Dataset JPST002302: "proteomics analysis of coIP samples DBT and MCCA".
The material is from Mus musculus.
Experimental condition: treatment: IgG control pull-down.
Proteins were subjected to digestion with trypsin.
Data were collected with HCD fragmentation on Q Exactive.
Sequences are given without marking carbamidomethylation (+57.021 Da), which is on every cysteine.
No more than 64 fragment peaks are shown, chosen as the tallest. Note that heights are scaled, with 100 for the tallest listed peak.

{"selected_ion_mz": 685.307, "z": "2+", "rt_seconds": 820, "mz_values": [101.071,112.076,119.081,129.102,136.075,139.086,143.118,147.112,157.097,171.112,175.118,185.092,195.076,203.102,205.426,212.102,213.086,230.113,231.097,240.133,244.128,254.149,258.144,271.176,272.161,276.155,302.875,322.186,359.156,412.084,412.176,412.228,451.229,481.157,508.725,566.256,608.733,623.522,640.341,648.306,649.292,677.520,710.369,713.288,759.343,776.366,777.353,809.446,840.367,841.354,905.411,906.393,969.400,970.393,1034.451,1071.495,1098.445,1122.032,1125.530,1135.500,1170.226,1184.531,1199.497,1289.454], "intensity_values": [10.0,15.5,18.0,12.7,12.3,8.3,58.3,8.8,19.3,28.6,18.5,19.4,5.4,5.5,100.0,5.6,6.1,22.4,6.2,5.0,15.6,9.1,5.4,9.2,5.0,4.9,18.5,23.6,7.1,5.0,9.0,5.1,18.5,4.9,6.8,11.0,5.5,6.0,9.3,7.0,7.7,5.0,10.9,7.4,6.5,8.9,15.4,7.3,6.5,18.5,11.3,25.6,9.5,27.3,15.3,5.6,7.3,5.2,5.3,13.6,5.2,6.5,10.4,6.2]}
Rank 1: GITQEQM(ox)N(deam)EFR
Est. probability: 99%
Close rivals: none found
Modified residues: oxidation on M7 and deamidation on N8
Chemical formula: C56H88N16O22S
Share of listed intensity explained: 42%
Backbone bonds with an ion: 9 of 10
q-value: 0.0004
From protein: Alpha-actinin-2 (Actn2, Q9JI91)
Marked peaks: 101.071: Imm-Q; 143.118: a2; 171.112: b2; 175.118: y1; 254.149: b3-H2O; 272.161: b3; 322.186: y2; 359.156: int TQE; 412.176: y6-H2O 2+; 451.229: y3; 566.256: y4; 649.292: y5-CH4SO; 713.288: y5; 777.353: y6-CH4SO; 841.354: y6; 906.393: y7-CH4SO; 970.393: y7; 1034.451: y8-CH4SO; 1098.445: y8; 1135.500: y9-CH4SO; 1199.497: y9